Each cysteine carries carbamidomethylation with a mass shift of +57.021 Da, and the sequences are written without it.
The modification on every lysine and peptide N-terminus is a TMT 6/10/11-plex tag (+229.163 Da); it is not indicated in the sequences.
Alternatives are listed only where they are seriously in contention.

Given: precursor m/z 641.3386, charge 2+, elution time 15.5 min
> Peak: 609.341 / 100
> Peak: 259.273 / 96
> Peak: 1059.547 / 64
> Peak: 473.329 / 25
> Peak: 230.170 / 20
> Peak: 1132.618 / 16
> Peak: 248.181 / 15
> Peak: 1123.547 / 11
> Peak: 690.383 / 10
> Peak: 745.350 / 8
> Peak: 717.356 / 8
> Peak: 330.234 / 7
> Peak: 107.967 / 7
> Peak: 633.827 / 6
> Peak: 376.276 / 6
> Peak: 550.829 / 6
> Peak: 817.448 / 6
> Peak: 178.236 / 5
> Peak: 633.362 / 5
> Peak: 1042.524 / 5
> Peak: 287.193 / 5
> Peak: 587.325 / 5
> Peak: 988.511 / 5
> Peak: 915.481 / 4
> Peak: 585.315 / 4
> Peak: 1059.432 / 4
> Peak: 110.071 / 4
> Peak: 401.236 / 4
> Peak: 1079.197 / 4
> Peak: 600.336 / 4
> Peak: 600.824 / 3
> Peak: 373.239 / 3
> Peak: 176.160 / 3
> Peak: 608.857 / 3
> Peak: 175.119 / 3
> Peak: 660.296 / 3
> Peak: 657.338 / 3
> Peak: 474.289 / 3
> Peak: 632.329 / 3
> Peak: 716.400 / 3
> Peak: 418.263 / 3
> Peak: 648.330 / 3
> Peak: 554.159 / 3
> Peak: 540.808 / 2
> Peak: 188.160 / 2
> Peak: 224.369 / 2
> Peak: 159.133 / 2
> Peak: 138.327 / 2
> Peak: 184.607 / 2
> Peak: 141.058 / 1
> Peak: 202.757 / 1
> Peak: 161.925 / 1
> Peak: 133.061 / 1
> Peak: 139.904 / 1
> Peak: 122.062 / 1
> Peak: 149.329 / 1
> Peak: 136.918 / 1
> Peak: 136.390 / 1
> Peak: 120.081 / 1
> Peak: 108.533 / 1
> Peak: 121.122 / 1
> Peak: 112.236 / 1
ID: GNTM[Oxidation]CPK (0.90)
Chemical formula: C47[13C]8H94N12[15N]2O16S2; Error: +0.3 ppm; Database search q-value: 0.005; Protein match: HTH-type transcriptional regulator YodB (yodB, O34844); Protein positions: 2-8; Taxon: Bacillus subtilis
What each peak is: cleaved tag at 230.170; b1 at 287.193; a2 at 373.239; y1 at 376.276; b2 at 401.236; y2 at 473.329; a3 at 474.289; precursor-64^2 at 609.341; precursor-18^2 at 632.329; y3 at 633.362; y4-64 at 716.400; b5-64 at 745.350; y5-64 at 817.448

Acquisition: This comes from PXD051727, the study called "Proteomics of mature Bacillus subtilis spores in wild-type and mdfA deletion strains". The biological material was derived from Bacillus subtilis PY79. The sample: strain: PY79; material: mature spores; extract: high pH reversed-phase peptide fraction; fraction: 4. The enzyme used for digestion was trypsin. Acquired on Orbitrap Fusion.